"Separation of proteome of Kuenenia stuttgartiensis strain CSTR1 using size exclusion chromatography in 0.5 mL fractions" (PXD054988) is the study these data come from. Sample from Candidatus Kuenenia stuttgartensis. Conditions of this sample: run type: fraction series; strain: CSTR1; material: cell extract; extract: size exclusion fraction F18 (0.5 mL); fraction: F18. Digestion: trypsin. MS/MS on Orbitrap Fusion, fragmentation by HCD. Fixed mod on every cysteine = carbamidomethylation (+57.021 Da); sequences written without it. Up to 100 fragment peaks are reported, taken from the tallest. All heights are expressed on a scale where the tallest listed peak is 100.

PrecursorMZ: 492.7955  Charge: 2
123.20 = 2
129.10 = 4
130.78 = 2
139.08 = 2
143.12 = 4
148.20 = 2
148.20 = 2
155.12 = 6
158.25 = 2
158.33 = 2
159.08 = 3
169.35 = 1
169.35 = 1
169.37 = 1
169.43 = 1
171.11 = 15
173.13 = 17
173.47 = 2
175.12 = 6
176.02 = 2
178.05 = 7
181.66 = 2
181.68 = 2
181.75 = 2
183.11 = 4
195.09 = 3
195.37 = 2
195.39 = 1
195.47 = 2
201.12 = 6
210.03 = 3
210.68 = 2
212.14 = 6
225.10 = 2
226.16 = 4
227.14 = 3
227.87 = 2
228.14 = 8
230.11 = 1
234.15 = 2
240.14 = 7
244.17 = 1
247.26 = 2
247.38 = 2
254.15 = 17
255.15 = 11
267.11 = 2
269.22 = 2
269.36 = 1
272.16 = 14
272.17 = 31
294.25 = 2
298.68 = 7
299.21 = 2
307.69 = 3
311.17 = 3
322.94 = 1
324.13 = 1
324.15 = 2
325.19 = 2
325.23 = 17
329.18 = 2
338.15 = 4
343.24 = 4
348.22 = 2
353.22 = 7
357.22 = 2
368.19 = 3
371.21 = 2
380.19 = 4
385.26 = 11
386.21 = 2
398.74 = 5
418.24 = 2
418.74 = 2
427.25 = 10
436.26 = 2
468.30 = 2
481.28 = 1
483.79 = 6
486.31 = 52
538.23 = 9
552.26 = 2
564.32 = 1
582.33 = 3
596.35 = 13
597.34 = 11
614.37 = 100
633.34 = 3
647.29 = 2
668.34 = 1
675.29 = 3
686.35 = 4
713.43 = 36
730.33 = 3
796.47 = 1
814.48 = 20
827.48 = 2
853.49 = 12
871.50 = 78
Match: IGTVQTIPR 0.99
Elemental formula: C43H77N13O13; Calculated mass: 983.5764 Da; Cleavages seen: 8 of 8; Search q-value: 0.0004; Organism: Kuenenia stuttgartiensis; Observed mass: 983.576 Da
Explained peaks: 614.37 y5 | 871.50 y8 | 486.31 y4 | 713.43 y6 | 272.17 y2 | 814.48 y7 | 254.15 b3-H2O | 173.13 int TV-CO | 171.11 b2 | 272.16 b3 | 596.35 y5-H2O | 853.49 y8-H2O | 385.26 y3 | 255.15 y2-NH3 | 597.34 y5-NH3 | 427.25 y8-H2O++ | 228.14 int VQ | 353.22 b4-H2O | 298.68 y5-H2O++ | 201.12 int TV | 175.12 y1 | 483.79 precursor-H2O++ | 398.74 y7-H2O++ | 143.12 a2 | 183.11 int TV-H2O | 582.33 b6-H2O | 159.08 int GT | 311.17 int TVQ-H2O | 307.69 y5++ | 348.22 y6-H2O++ | 357.22 y6++ | 436.26 y8++ | 329.18 int TVQ | 468.30 y4-H2O | 386.21 int GTVQ | 481.28 b5-H2O | 230.11 int QT | 244.17 a3 | 796.47 y7-H2O